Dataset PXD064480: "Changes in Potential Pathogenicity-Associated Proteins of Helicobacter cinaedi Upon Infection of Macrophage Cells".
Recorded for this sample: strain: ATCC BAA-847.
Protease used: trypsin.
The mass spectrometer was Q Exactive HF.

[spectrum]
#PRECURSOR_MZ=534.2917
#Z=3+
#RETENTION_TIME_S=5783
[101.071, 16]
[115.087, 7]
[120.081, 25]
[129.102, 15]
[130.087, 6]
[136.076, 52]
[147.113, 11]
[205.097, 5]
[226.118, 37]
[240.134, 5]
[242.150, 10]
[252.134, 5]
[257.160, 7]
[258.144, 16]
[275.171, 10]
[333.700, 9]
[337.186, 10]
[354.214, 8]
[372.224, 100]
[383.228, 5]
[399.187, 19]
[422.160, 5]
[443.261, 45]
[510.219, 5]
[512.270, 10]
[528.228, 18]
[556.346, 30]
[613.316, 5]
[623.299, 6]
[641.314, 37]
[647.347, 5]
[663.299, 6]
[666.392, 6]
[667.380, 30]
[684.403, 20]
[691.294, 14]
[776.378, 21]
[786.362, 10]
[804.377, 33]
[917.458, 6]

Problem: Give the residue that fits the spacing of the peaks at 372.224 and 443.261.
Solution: Here the gap is 71.037, a match for alanine (A) with its residue mass of 71.037.

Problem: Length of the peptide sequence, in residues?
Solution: Peptide length = 14 residues.

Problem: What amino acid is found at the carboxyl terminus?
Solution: Lysine, K.

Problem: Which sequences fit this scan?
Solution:
* LPTAEEYLQIAPQK (very high, 99%)

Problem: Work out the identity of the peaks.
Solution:
  101.071 Q immonium
  129.102 y1-H2O+
  130.087 y1-NH3+
  136.076 Y immonium
  147.113 y1+
  226.118 int(PQ)
  242.150 int(LQ)
  257.160 y2-H2O+
  258.144 y2-NH3+
  275.171 y2+
  354.214 y3-H2O+
  372.224 y3+
  383.228 b4+
  399.187 int(PTAE)
  443.261 y4+
  512.270 b5+
  528.228 int(PTAEE)
  556.346 y5+
  613.316 a6+
  623.299 b6-H2O+
  641.314 b6+
  667.380 y6-NH3+
  684.403 y6+
  691.294 int(PTAEEY)
  776.378 a7+
  786.362 b7-H2O+
  804.377 b7+
  917.458 b8+